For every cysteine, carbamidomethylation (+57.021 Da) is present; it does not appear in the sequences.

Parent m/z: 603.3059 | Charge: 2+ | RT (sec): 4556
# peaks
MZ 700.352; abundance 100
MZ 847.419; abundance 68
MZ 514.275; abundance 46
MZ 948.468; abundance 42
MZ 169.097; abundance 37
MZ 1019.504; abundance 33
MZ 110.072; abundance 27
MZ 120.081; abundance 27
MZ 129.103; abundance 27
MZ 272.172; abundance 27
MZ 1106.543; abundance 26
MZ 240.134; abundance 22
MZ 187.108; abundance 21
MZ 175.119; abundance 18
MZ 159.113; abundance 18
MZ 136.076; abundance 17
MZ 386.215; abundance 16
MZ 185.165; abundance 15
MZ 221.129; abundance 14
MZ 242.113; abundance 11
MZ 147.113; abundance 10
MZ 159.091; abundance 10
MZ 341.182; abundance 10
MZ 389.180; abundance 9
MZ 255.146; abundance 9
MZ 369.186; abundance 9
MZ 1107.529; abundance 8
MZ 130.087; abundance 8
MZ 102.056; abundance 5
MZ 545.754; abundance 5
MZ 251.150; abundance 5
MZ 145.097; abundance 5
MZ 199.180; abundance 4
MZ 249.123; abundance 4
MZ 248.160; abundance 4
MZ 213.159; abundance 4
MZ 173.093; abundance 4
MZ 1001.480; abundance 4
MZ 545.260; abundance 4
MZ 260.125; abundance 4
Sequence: VSATFWQNPR
Confidence: very strong
Not ruled out: none found
PTMs: none
Chemical formula: C55H80N16O15
Intensity explained: 79%
Bonds covered: 9 of 9
Residues whose order the peaks leave open: none
Explained peaks:
m/z 120.081: Imm-F
m/z 145.097: int. AT-CO
m/z 159.091: Imm-W
m/z 159.113: a2
m/z 169.097: b2-H2O
m/z 173.093: int. AT
m/z 175.119: y1
m/z 187.108: b2
m/z 221.129: int. TF-CO
m/z 240.134: b3-H2O
m/z 242.113: int. SAT-H2O
m/z 249.123: int. TF
m/z 255.146: y2-NH3
m/z 260.125: int. SAT
m/z 272.172: y2
m/z 341.182: b4-H2O
m/z 369.186: y3-NH3
m/z 386.215: y3
m/z 514.275: y4
m/z 545.260: y9-NH3^2+
m/z 700.352: y5
m/z 847.419: y6
m/z 948.468: y7
m/z 1019.504: y8
m/z 1106.543: y9

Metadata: The material is from Homo sapiens. Experimental condition: material: peripheral blood mononuclear cells; treatment: inflammatory stimulation plus dexamethasone; extract: cytoplasmic proteins. Peptides were generated by digestion with trypsin. Which fragmentation method? HCD.